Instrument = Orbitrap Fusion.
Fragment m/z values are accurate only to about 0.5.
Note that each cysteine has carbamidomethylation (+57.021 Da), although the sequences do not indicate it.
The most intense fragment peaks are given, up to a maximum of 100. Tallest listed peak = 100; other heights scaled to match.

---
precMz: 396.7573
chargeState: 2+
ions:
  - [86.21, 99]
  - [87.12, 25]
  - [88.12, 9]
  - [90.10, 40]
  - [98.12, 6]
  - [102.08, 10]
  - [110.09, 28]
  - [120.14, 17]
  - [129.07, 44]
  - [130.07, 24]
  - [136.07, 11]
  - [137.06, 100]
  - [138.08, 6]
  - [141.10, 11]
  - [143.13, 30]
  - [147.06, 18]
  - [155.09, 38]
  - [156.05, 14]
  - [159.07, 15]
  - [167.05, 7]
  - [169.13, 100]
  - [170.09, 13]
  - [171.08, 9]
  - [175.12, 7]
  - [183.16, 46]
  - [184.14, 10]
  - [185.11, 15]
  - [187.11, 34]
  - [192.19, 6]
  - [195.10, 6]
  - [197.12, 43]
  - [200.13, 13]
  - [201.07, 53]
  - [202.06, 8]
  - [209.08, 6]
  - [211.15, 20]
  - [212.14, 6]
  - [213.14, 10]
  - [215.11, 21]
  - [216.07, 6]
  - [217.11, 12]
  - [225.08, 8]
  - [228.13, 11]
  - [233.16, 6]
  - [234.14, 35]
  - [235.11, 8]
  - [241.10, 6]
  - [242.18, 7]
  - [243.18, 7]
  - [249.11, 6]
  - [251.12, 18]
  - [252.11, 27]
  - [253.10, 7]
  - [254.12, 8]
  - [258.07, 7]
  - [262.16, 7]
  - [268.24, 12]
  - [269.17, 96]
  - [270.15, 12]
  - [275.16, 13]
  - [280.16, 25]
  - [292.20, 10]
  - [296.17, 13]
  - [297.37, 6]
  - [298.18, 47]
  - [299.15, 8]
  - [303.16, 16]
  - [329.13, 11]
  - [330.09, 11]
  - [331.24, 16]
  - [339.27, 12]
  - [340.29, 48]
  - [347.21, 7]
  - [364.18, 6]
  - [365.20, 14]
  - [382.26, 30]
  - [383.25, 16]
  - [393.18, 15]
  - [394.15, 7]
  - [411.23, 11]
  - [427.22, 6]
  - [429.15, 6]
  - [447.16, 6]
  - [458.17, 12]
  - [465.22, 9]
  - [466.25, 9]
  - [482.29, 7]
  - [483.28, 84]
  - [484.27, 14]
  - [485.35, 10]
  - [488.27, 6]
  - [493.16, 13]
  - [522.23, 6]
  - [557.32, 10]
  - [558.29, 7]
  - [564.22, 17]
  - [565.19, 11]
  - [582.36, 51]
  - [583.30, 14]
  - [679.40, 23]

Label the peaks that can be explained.
m/z 137.06: y_1-H2O
m/z 155.09: y_1
m/z 183.16: a_2
m/z 211.15: b_2
m/z 242.18: y_4++
m/z 251.12: y_2-H2O
m/z 252.11: y_2-NH3
m/z 269.17: y_2
m/z 292.20: b_3-H2O
m/z 340.29: y_6++
m/z 364.18: y_3-H2O
m/z 365.20: y_3-NH3
m/z 382.26: y_3
m/z 411.23: b_4
m/z 466.25: y_4-NH3
m/z 483.28: y_4
m/z 484.27: y_4 13C
m/z 582.36: y_5
m/z 583.30: y_5 13C
m/z 679.40: y_6

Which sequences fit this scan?
LPVTINK[+8.0142]
How sure: secure